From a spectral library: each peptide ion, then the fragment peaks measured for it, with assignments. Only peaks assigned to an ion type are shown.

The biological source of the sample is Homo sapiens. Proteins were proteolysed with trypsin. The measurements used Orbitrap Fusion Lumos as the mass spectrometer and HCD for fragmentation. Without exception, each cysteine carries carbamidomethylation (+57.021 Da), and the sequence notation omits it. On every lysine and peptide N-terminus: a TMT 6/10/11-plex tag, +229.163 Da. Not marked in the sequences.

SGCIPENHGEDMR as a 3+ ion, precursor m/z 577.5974
110.071	27	immonium H
158.093	3	y1-NH3
175.119	15	y1
199.107	6	PE-CO internal
227.103	9	PE internal
230.170	31	cleaved tag
252.111	5	NH internal
289.133	6	y2-NH3
306.160	100	y2
317.202	3	b1
341.146	7	PEN internal
372.658	9	y6 2+
374.223	9	b2
421.184	4	y3
429.678	3	y7 2+
439.157	7	HGED internal
506.260	27	a3
534.254	98	b3
542.729	6	y9 2+
550.228	2	y4
562.772	3	b8 2+
571.924	4	prec-NH3 3+
582.772	3	b9-NH3 2+
607.251	36	y5
619.343	33	a4
647.338	52	b4
704.807	7	b11-NH3 2+
713.315	7	b11 2+
744.306	18	y6
841.316	4	y7-NH3
845.437	6	a6
858.351	16	y7
873.430	15	b6
1067.418	9	y9-NH3
1084.444	22	y9
P(correct): 0.99

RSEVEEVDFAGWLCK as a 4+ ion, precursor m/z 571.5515
120.081	15	immonium F
133.043	2	immonium C(cam)
159.092	71	immonium W
216.113	5	GW-CO internal
230.170	12	cleaved tag
244.108	6	GW internal
260.145	2	y2-NH3 2+
268.657	9	y2 2+
325.199	5	y3 2+
376.276	33	y1
415.733	4	b5 2+
480.254	13	b6 2+
519.283	2	y2-NH3
529.788	8	b7 2+
536.307	98	y2
578.296	5	b8-H2O 2+
587.302	100	b8 2+
602.344	2	b3
649.390	34	y3
660.835	37	b9 2+
696.354	26	b10 2+
724.864	55	b11 2+
817.903	3	b12 2+
818.408	4	b12 2+ isotope
830.457	2	b5
892.489	3	y5
959.496	4	b6
1058.561	3	b7
1173.589	14	b8
1448.712	9	b11
P(correct): 0.99

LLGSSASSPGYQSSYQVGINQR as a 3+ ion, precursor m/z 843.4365
136.075	100	immonium Y
155.081	34	PG internal
158.092	12	y1-NH3
175.119	70	y1
230.170	92	cleaved tag
292.129	20	YQ internal
343.254	18	b1
417.221	46	y3
446.202	20	PGYQ internal
456.340	16	b2
587.327	83	y5
600.387	28	b4
686.395	48	y6
687.422	49	b5
758.464	55	b6
814.450	34	y7
827.481	33	b7-H2O
845.490	78	b7
904.535	25	a8
914.513	53	b8-H2O
932.519	86	b8
977.511	30	y8
1064.554	28	y9
1151.578	75	y10
1249.668	27	b11
1279.640	38	y11
P(correct): 0.99

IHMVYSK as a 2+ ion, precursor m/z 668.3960
110.071	15	immonium H
136.075	11	immonium Y
230.170	100	cleaved tag
241.112	2	HM-CO internal
269.107	14	HM internal
315.260	36	a1
343.255	53	b1
368.176	8	HMV internal
376.276	18	y1
452.320	10	a2
463.309	35	y2
480.314	39	b2
497.275	9	y6 2+
531.243	2	HMVY internal
583.361	8	a3
611.355	34	b3
626.372	53	y3
659.386	4	prec-H2O 2+
710.423	22	b4
725.441	44	y4
856.482	45	y5
873.487	12	b5
942.506	4	b6-H2O
993.539	54	y6
P(correct): 0.99